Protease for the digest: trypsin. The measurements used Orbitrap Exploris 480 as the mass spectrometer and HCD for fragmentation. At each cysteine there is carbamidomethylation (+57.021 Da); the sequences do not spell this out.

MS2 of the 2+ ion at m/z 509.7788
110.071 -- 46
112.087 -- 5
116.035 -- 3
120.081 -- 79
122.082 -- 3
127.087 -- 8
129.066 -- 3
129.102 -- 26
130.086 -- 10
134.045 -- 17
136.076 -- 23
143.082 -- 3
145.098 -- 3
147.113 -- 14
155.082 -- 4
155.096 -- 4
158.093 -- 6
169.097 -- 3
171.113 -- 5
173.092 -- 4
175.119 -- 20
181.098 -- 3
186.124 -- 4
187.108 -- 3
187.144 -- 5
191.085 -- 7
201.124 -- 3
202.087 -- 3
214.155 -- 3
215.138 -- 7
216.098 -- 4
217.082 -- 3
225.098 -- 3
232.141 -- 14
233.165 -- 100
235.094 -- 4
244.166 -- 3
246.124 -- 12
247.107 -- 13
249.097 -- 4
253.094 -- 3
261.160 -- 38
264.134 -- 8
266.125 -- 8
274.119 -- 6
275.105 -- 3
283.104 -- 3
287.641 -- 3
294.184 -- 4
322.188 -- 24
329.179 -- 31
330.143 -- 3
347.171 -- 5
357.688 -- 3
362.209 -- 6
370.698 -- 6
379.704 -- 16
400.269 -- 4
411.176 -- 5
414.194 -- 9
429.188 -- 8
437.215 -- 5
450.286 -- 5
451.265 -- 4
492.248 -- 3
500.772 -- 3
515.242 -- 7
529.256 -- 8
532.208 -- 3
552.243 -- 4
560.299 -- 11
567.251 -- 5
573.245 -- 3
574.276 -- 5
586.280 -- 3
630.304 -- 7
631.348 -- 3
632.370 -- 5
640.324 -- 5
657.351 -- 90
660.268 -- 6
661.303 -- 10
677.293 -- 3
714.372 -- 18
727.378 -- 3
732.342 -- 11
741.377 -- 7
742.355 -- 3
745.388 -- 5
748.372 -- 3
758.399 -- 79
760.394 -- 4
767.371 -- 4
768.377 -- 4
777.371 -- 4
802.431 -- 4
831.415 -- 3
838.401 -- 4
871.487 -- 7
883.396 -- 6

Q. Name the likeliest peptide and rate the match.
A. FITPCRPK
Confidence: 99%

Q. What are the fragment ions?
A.
  112.087 immonium R-NH3
  120.081 immonium F
  129.102 y1-H2O
  130.086 y1-NH3
  147.113 y1
  187.144 internal IT-CO
  215.138 internal IT
  233.165 a2
  244.166 y2
  261.160 b2
  329.179 y5(2+)
  362.209 b3
  370.698 y6-H2O(2+)
  379.704 y6(2+)
  400.269 y3
  414.194 internal PCR
  500.772 precursor-H2O(2+)
  515.242 internal TPCR
  560.299 y4
  640.324 y5-NH3
  657.351 y5
  741.377 y6-NH3
  758.399 y6
  871.487 y7

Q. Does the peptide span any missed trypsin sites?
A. No.

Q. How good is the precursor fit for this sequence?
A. Computed m/z 509.7788, giving +0.1 ppm error.

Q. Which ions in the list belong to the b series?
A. b2 and b3.